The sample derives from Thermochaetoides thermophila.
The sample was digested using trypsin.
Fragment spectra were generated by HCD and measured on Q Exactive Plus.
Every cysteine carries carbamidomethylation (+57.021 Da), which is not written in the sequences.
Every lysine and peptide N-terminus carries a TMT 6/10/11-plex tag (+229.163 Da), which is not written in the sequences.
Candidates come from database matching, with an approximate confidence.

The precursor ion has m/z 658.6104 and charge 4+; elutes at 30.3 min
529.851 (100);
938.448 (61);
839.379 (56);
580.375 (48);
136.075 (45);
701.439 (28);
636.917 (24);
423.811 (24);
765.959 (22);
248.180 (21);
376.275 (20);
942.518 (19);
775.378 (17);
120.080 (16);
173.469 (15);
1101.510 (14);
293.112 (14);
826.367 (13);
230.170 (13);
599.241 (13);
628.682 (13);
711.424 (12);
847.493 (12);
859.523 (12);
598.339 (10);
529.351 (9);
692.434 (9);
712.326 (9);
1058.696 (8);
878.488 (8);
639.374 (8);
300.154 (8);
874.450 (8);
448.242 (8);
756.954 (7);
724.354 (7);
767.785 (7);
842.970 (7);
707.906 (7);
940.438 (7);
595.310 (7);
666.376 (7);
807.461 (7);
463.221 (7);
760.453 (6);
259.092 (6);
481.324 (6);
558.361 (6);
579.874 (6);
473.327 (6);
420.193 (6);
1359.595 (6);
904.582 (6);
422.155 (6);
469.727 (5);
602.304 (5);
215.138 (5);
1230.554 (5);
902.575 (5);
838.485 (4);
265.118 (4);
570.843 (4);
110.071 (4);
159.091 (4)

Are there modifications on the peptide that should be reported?
Yes. The peptide carries the following: oxidation on M2.

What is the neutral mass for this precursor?
Multiplying (m/z − 1.00728) by 4 gives a neutral mass of 2630.412 Da.

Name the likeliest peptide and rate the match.
AM[Oxidation]FEDVYEELTPDLKK
Certainty: very strong

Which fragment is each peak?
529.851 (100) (y5++);
938.448 (61) (b6);
839.379 (56) (b5);
580.375 (48) (y6++);
136.075 (45) (immonium Y);
701.439 (28) (y8++);
636.917 (24) (y7++);
423.811 (24) (y3++);
765.959 (22) (y9++);
248.180 (21) (n/a);
376.275 (20) (y1);
942.518 (19) (n/a);
775.378 (17) (b5-CH4SO);
120.080 (16) (immonium F);
173.469 (15) (n/a);
1101.510 (14) (b7);
293.112 (14) (YE internal);
826.367 (13) (n/a);
230.170 (13) (tag ion);
599.241 (13) (n/a);
628.682 (13) (n/a);
711.424 (12) (n/a);
847.493 (12) (y10++);
859.523 (12) (n/a);
598.339 (10) (n/a);
529.351 (9) (n/a);
692.434 (9) (y8-H2O++);
712.326 (9) (n/a);
1058.696 (8) (y5);
878.488 (8) (n/a);
639.374 (8) (n/a);
300.154 (8) (n/a);
874.450 (8) (b6-CH4SO);
448.242 (8) (b2);
756.954 (7) (y9-H2O++);
724.354 (7) (b4);
767.785 (7) (n/a);
842.970 (7) (n/a);
707.906 (7) (n/a);
940.438 (7) (n/a);
595.310 (7) (b3);
666.376 (7) (n/a);
807.461 (7) (n/a);
463.221 (7) (n/a);
760.453 (6) (n/a);
259.092 (6) (EE internal);
481.324 (6) (y4++);
558.361 (6) (n/a);
579.874 (6) (n/a);
473.327 (6) (n/a);
420.193 (6) (n/a);
1359.595 (6) (b9);
904.582 (6) (n/a);
422.155 (6) (YEE internal);
469.727 (5) (n/a);
602.304 (5) (n/a);
215.138 (5) (LT internal);
1230.554 (5) (b8);
902.575 (5) (n/a);
838.485 (4) (y10-H2O++);
265.118 (4) (YE-CO internal);
570.843 (4) (n/a);
110.071 (4) (n/a);
159.091 (4) (n/a)

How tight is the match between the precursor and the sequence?
The m/z should be 658.6103 in theory, so the error is +0.1 ppm.

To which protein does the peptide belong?
2-oxoisovalerate dehydrogenase subunit alpha (CTHT_0043530, G0S8V2, Chaetomium thermophilum), residues 419 to 434.